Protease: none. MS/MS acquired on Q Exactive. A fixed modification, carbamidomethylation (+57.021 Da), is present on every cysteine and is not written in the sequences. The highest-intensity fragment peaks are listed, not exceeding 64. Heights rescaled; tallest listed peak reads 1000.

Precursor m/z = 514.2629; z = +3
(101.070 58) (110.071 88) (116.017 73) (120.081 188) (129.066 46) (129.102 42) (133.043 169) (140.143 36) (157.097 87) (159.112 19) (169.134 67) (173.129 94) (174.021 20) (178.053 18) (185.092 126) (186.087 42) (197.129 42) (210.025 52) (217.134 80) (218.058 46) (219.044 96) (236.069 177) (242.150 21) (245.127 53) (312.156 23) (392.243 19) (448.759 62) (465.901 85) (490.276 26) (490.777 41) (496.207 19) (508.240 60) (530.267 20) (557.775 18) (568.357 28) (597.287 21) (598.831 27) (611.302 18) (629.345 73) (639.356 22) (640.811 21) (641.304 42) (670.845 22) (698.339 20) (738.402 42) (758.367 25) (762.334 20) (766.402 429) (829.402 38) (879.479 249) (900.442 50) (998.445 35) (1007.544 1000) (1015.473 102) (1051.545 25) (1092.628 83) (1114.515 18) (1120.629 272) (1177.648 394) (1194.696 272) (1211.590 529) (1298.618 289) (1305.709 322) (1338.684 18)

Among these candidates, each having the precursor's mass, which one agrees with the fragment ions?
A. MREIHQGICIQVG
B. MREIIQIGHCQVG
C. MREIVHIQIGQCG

C fits best. Series b and y, matched ions: 1 for A, 1 for B and 8 for C.

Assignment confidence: 99%
Annotated peaks: 101.070 Imm-Q, 110.071 Imm-H, 133.043 Imm-C(cam), 186.087 int(GQ), 218.058 y2-H2O, 236.069 y2, 242.150 int(IQ), 629.345 b5, 738.402 a6, 766.402 b6, 879.479 b7, 1007.544 b8, 1092.628 a9, 1120.629 b9, 1177.648 b10, 1305.709 b11